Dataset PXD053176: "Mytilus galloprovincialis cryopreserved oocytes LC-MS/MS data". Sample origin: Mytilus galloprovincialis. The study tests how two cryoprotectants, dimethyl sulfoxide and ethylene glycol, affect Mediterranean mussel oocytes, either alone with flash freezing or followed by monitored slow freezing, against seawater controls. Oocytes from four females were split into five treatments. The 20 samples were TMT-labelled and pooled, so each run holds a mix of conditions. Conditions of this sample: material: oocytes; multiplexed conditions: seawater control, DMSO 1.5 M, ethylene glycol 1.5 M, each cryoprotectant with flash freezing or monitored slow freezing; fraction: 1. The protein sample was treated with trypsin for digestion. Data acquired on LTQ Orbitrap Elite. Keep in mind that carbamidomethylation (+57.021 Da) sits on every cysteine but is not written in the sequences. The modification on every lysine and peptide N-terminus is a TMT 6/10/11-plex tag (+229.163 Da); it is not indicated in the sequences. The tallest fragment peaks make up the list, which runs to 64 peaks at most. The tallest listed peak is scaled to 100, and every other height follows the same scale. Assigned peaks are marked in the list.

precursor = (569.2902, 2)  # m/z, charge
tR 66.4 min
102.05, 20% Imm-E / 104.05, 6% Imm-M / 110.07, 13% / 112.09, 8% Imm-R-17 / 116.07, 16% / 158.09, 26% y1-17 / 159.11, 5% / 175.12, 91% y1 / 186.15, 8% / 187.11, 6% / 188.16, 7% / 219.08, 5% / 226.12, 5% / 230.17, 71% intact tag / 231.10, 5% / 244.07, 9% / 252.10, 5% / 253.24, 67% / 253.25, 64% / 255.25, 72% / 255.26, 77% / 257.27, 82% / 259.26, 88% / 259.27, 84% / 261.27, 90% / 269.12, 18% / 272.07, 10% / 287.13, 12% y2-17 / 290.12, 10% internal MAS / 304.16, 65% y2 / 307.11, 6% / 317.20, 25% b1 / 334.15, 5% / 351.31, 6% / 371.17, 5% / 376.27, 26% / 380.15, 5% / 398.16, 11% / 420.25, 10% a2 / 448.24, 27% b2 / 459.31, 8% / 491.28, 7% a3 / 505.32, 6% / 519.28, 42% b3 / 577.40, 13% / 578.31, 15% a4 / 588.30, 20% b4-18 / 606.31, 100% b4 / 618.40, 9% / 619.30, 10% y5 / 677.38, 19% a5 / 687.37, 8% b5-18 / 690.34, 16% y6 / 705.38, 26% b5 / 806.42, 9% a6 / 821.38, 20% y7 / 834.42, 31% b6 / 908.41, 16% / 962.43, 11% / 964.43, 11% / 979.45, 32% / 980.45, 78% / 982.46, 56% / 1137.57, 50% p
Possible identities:
#1 SMASVEER, probability 99%
Modified residues: only the fixed ones
Calculated monoisotopic mass: 1136.5699 Da
Precursor error: -3.5 ppm
Matched intensity: 42%
Cleavages seen: 7 of 7
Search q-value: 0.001
Residues whose order the peaks leave open: none